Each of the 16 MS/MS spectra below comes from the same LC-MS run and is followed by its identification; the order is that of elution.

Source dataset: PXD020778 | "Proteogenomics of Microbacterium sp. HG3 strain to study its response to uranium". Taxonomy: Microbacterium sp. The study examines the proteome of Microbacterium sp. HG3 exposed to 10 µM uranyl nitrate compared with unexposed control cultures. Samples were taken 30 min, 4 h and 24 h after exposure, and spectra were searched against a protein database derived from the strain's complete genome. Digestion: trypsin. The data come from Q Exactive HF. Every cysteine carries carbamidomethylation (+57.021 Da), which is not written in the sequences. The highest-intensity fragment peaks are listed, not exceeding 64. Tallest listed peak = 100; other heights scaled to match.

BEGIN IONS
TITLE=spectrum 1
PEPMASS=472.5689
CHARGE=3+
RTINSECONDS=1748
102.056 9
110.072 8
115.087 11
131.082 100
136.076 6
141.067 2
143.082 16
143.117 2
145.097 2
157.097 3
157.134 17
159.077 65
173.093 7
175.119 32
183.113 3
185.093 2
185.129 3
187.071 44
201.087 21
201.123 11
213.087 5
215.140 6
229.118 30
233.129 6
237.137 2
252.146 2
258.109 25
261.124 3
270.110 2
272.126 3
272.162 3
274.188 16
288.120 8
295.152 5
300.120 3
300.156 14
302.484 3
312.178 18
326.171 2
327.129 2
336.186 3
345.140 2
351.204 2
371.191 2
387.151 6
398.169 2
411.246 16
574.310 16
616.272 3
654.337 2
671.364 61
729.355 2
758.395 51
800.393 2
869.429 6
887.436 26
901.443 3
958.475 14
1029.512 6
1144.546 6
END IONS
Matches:
* SAIDAAESPYVHR, 99%
Mods: none; Monoisotopic mass: 1414.6841 Da; Precursor mass error: +0.5 ppm; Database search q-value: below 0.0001; Measured neutral mass: 1414.685 Da; Order not fixed by the main ion series: S1-A2
Fragment annotation: y1 175.119 | y2 312.178 | y3 411.246 | y4 574.310 | y5 671.364 | y5^2 336.186 | y6 758.395 | y7 887.436 | y8 958.475 | y9 1029.512 | y10 1144.546 | b2 159.077 | b3 272.162 | y2-17 295.152 | y5-17 654.337 | y6-17^2 371.191 | y7-18 869.429 | b2-18 141.067 | a2 131.082 | internal-AA-28 115.087 | internal-AA 143.082 | internal-SP-28 157.097 | internal-AI-28 157.134 | internal-AE-28 173.093 | internal-SP 185.093 | internal-AI 185.129 | internal-DA 187.071 | internal-AE 201.087 | internal-ID-28 201.123 | internal-ID 229.118 | internal-PY-28 233.129 | internal-VH 237.137 | internal-DAA 258.109 | internal-PY 261.124 | internal-AES-18 270.110 | internal-AAE 272.126 | internal-AES 288.120 | internal-AID 300.156 | internal-DAAE 387.151 | imm. E 102.056 | imm. H 110.072 | imm. Y 136.076

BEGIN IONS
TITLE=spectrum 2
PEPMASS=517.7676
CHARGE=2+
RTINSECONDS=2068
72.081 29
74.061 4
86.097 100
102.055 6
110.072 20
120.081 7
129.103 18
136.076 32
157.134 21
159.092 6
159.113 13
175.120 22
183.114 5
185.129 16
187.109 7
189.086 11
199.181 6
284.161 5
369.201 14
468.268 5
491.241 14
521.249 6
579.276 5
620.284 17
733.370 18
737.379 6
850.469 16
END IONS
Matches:
* TSILEGQMR, 99%
Mods: none; Monoisotopic mass: 1033.5226 Da; Precursor mass error: -1.9 ppm; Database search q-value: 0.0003; Measured neutral mass: 1033.521 Da; Order not fixed by the main ion series: T1-S2, G6-M8
Fragment annotation: y1 175.120 | y4 491.241 | y5 620.284 | y6 733.370 | b2 189.086 | b3-18 284.161 | a1 74.061 | imm. L/I 86.097 | imm. E 102.055

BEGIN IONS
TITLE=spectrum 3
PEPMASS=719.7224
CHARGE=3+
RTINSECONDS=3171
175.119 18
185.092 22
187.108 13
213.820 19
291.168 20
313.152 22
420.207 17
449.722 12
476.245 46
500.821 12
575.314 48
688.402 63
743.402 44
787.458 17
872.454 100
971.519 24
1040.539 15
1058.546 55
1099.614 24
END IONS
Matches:
* TLRDSGLEVSPSQVIVTNGGK, 90%
Mods: none; Monoisotopic mass: 2156.1437 Da; Precursor mass error: +0.8 ppm; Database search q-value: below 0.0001; Measured neutral mass: 2156.145 Da; Order not fixed by the main ion series: T1-L7, P11-Q13, T17-K21
Fragment annotation: y5 476.245 | y6 575.314 | y7 688.402 | y8 787.458 | y11 1099.614 | b7 743.402 | b8 872.454 | b9 971.519 | b10 1058.546 | y2-17 187.108 | b10-18 1040.539 | internal-SP 185.092 | internal-PSQ 313.152

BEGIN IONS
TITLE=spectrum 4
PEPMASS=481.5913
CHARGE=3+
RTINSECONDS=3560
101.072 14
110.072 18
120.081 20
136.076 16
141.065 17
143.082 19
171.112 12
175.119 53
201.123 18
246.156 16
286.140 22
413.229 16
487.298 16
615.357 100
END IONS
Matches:
* ADVAAATDLGAQLAR, 90%
Mods: none; Monoisotopic mass: 1441.7525 Da; Precursor mass error: -0.3 ppm; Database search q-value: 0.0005; Measured neutral mass: 1441.752 Da; Order not fixed by the main ion series: A1-V3, A4-L9, G10-A11, Q12-L13
Fragment annotation: y1 175.119 | y2 246.156 | y4 487.298 | y6 615.357 | b3 286.140 | y8-18^2 413.229 | internal-AA 143.082 | internal-VA 171.112 | imm. Q 101.072

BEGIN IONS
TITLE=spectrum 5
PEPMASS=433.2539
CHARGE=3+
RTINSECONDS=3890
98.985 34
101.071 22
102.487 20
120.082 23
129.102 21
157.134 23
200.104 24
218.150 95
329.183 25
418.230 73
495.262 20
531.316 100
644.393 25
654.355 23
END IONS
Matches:
* QIQAAAALLAEAK, 90%
Mods: none; Monoisotopic mass: 1296.7402 Da; Precursor mass error: -0.2 ppm; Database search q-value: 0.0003; Measured neutral mass: 1296.740 Da; Order not fixed by the main ion series: Q1-A7, A10-E11, A12-K13
Fragment annotation: y2 218.150 | y4 418.230 | y5 531.316 | y6 644.393 | b7 654.355 | y1-18 129.102 | y3-18 329.183 | b5-17 495.262 | a1 101.071 | internal-QA 200.104

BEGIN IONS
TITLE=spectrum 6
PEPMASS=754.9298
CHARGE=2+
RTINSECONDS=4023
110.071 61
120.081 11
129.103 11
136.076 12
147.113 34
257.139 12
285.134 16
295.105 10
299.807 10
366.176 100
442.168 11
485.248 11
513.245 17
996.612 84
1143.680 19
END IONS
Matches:
* VEHFPAQDLLIVK, 90%
Mods: none; Monoisotopic mass: 1507.8399 Da; Precursor mass error: +3.4 ppm; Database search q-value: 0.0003; Measured neutral mass: 1507.845 Da; Order not fixed by the main ion series: V1-H3, P5-V12
Fragment annotation: y1 147.113 | y9 996.612 | y10 1143.680 | b3 366.176 | b4 513.245 | y1-18 129.103 | a4 485.248 | internal-HF-28 257.139 | internal-HF 285.134 | imm. H 110.071 | imm. F 120.081

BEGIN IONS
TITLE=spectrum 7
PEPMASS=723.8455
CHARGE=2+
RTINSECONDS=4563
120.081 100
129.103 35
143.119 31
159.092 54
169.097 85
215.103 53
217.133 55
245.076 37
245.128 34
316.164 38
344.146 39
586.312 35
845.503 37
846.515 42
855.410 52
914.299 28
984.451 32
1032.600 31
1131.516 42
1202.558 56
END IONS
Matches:
* FPAFEGPDWQPR, 90%
Mods: none; Monoisotopic mass: 1445.6728 Da; Precursor mass error: +2.5 ppm; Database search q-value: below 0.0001; Measured neutral mass: 1445.676 Da; Order not fixed by the main ion series: F1-P2, G6-D8, W9-R12
Fragment annotation: y4 586.312 | y7 855.410 | y8 984.451 | y9 1131.516 | y10 1202.558 | b2 245.128 | b3 316.164 | a2 217.133 | internal-PA 169.097 | imm. F 120.081 | imm. W 159.092

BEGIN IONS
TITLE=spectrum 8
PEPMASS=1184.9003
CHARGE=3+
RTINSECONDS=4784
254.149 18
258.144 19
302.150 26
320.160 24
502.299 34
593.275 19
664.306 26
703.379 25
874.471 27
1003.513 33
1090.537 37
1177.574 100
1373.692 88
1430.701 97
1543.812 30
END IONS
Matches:
* FTAAMAAVEATDPM[+15.9949]RDDTVLGPVSSETAAENLQK, 90%
Mods: oxidation on M14; Monoisotopic mass: 3551.6760 Da; Precursor mass error: +0.9 ppm; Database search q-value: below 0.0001; Measured neutral mass: 3551.679 Da; Order not fixed by the main ion series: F1-A3, A4-A6, V8-V19, P22-V23, T27-E30, N31-K34
Fragment annotation: y4 502.299 | y8 874.471 | y9 1003.513 | y10 1090.537 | y11 1177.574 | y13 1373.692 | y14 1430.701 | y15 1543.812 | b3 320.160 | b6 593.275 | b7 664.306 | y2-17 258.144 | b3-18 302.150 | internal-GPV 254.149

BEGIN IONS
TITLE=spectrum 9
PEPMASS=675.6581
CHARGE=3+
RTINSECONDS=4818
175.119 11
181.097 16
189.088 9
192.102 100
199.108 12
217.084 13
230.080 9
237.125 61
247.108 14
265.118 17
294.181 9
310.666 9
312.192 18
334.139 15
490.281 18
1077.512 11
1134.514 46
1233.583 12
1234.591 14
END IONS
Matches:
* YTSEPTIVGGHMFDLMAR, 90%
Mods: none; Monoisotopic mass: 2023.9496 Da; Precursor mass error: +1.4 ppm; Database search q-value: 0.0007; Measured neutral mass: 2023.952 Da; Order not fixed by the main ion series: Y1-T2, S3-I7, G10-D14, L15-A17
Fragment annotation: y1 175.119 | y4 490.281 | y9 1077.512 | y10 1134.514 | y11 1233.583 | b2 265.118 | b2-18 247.108 | b3-18 334.139 | a2 237.125 | internal-PT-18 181.097 | internal-TS 189.088 | internal-PT 199.108 | internal-SE 217.084 | internal-PTI-18 294.181 | internal-PTI 312.192 | y11 M+1 1234.591

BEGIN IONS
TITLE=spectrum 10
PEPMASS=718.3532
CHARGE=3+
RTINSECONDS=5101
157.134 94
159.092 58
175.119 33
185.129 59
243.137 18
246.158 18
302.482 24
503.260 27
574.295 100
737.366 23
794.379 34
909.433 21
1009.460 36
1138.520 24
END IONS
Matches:
* LASETLTWLETNGYAEQAR, 99%
Mods: none; Monoisotopic mass: 2152.0437 Da; Precursor mass error: -2.7 ppm; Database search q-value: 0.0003; Measured neutral mass: 2152.038 Da; Order not fixed by the main ion series: L1-A2, S3-L9, T11-N12, E16-Q17
Fragment annotation: y1 175.119 | y2 246.158 | y4 503.260 | y5 574.295 | y6 737.366 | y7 794.379 | y9 1009.460 | y10 1138.520 | b2 185.129 | a2 157.134 | internal-LE 243.137 | imm. W 159.092

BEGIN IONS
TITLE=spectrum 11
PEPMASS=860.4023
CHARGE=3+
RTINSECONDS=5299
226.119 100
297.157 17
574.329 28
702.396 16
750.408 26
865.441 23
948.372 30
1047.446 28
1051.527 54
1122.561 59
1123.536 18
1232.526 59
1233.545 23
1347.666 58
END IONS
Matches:
* DTSGTHSDFVNAPQAWDSEFVIR, 90%
Mods: none; Monoisotopic mass: 2578.1724 Da; Precursor mass error: +4.9 ppm; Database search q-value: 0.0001; Measured neutral mass: 2578.185 Da; Order not fixed by the main ion series: D1-F9, N11-A12, P13-Q14, S18-R23
Fragment annotation: y6 750.408 | y7 865.441 | y8 1051.527 | y9 1122.561 | y11 1347.666 | b9 948.372 | b10 1047.446 | b12 1232.526 | internal-PQ 226.119 | internal-APQ 297.157

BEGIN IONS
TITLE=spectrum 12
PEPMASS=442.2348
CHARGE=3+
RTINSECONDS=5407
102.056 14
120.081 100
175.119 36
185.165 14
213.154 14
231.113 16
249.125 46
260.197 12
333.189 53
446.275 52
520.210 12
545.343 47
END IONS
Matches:
* FGADEFLVLSAR, 90%
Mods: none; Monoisotopic mass: 1323.6823 Da; Precursor mass error: +0.2 ppm; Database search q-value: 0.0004; Measured neutral mass: 1323.683 Da; Order not fixed by the main ion series: F1-E5, F6-L7, S10-A11
Fragment annotation: y1 175.119 | y3 333.189 | y4 446.275 | y5 545.343 | b5 520.210 | imm. E 102.056 | imm. F 120.081

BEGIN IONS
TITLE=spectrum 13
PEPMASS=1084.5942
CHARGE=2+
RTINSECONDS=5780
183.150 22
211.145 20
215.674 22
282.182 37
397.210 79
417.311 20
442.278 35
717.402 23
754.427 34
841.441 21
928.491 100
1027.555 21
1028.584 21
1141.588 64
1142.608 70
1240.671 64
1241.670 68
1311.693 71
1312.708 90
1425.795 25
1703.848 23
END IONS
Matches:
* LAPLADYLAVNVSSPNTPGLR, 90%
Mods: none; Monoisotopic mass: 2167.1637 Da; Precursor mass error: +4.7 ppm; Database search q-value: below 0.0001; Measured neutral mass: 2167.174 Da; Order not fixed by the main ion series: L1-P3, L4-L8, A9-V10, P15-T17, P18-R21
Fragment annotation: y4 442.278 | y7 754.427 | y8 841.441 | y9 928.491 | y10 1027.555 | y11 1141.588 | y13 1311.693 | b3 282.182 | b12 1240.671 | internal-PL-28 183.150 | internal-PL 211.145 | internal-PLAD 397.210 | b12 M+1 1241.670 | y13 M+1 1312.708

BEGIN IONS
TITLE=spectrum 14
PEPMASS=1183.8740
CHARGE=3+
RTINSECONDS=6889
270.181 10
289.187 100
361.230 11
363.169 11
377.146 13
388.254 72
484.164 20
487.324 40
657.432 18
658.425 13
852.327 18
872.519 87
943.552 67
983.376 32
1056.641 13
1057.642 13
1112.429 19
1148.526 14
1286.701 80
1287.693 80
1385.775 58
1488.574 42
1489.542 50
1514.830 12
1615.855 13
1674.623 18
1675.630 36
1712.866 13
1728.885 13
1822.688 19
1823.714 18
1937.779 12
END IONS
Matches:
* GCEHPAEAMEFNDWFNTQVDDLASQGLVVAAK, 99%
Mods: only the fixed ones; Monoisotopic mass: 3548.5977 Da; Precursor mass error: +0.7 ppm; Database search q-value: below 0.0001; Measured neutral mass: 3548.600 Da; Order not fixed by the main ion series: G1-H4, P5-A8, F11-D13, N16-Q18, S24-Q25, G26-L27, A30-K32
Fragment annotation: y3 289.187 | y4 388.254 | y5 487.324 | y7 657.432 | y9 872.519 | y10 943.552 | y11 1056.641 | y13 1286.701 | y14 1385.775 | y17 1728.885 | b4 484.164 | b8 852.327 | b9 983.376 | b10 1112.429 | b13 1488.574 | b14 1674.623 | internal-GLV 270.181 | internal-FNT 363.169 | internal-FND 377.146 | y11 M+1 1057.642 | b14 M+1 1675.630

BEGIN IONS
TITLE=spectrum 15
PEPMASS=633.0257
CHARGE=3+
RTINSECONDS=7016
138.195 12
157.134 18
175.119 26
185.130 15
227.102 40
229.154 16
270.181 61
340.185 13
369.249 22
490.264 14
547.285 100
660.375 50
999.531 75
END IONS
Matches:
* GVIVISSELPELLGISDR, 90%
Mods: none; Monoisotopic mass: 1896.0568 Da; Precursor mass error: -0.8 ppm; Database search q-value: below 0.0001; Measured neutral mass: 1896.055 Da; Order not fixed by the main ion series: G1-I3, I5-L12, I15-D17
Fragment annotation: y1 175.119 | y4 490.264 | y5 547.285 | y6 660.375 | b3 270.181 | b4 369.249 | internal-PE 227.102 | internal-ELP 340.185

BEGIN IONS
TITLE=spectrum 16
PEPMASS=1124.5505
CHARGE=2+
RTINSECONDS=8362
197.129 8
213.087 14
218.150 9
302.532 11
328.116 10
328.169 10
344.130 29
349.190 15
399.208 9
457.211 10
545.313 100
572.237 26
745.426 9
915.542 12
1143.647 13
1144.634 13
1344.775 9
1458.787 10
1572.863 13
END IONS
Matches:
* MSDPDMIDSIIDAVSIPVMAK, 90%
Mods: none; Monoisotopic mass: 2247.0837 Da; Precursor mass error: +1.2 ppm; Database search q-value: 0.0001; Measured neutral mass: 2247.086 Da; Order not fixed by the main ion series: M1-I7, D8-I10, I11-D12, A13-V14, S15-I16, P17-V18, A20-K21
Fragment annotation: y2 218.150 | y3 349.190 | y5 545.313 | y7 745.426 | y9 915.542 | y11 1143.647 | y14 1458.787 | internal-PV 197.129 | internal-DP 213.087 | internal-DPD 328.116 | internal-PVM 328.169 | internal-PDM 344.130 | internal-PVMA 399.208 | internal-PDMI 457.211 | internal-PDMID 572.237